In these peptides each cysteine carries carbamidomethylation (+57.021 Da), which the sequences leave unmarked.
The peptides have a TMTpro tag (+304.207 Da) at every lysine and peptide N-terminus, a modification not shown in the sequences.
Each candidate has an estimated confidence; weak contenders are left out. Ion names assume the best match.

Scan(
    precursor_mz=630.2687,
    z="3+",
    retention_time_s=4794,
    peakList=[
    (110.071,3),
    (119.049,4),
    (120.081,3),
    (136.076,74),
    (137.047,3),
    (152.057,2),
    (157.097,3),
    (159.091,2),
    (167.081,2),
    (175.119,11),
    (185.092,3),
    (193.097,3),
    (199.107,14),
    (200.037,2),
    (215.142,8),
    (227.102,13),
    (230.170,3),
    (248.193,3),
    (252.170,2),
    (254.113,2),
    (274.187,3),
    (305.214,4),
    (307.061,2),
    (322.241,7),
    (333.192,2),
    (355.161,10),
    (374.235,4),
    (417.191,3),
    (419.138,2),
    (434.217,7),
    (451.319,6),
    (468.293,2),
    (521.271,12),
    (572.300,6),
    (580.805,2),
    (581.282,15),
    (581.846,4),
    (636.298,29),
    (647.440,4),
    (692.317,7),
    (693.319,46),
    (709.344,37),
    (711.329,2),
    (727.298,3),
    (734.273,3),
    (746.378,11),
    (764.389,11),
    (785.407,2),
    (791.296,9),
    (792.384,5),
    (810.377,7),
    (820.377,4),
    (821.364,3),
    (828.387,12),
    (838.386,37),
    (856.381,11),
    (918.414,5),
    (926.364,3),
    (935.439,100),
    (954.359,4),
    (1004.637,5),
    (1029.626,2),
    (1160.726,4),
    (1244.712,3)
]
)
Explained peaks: y1 (175.119), y2 (274.187), y3 (434.217), y4 (581.282), y5 (709.344), y6 (838.386), y7 (935.439), b3 (734.273), b4 (791.296), b5 (954.359), y3-NH3 (417.191), y5-NH3 (692.317), y6-H2O (820.377), y6-NH3 (821.364), y7-NH3 (918.414), b2-H3PO4 (521.271), b3-H3PO4 (636.298), b4-H3PO4 (693.319), b4-CH4SO (727.298), b5-H3PO4 (856.381), a5 (926.364), internal-PE-CO (199.107), internal-PE (227.102), internal-PEQ (355.161), imm(F) (120.081), imm(Y) (136.076), cleaved tag (305.214)
Peptide matches: {"S(ph)M(ox)DGYPEQFCVR": "99%"}
Mods: phosphorylation on S1 and oxidation on M2; Molecular formula: C71[13C]7H119N18[15N]2O28PS2; Neutral mass: 1887.784 Da

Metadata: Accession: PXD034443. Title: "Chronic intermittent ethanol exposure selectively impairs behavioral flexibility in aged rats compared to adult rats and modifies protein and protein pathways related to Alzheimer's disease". Species sampled: Rattus norvegicus. Sample details: material: hippocampus; time: young adult (8 weeks old at start); extract: phosphopeptide enrichment; tmt mix: ethanol gavage and water gavage rats; fraction: 10. Cleaved with trypsin. What were the spectra measured on? Q Exactive HF.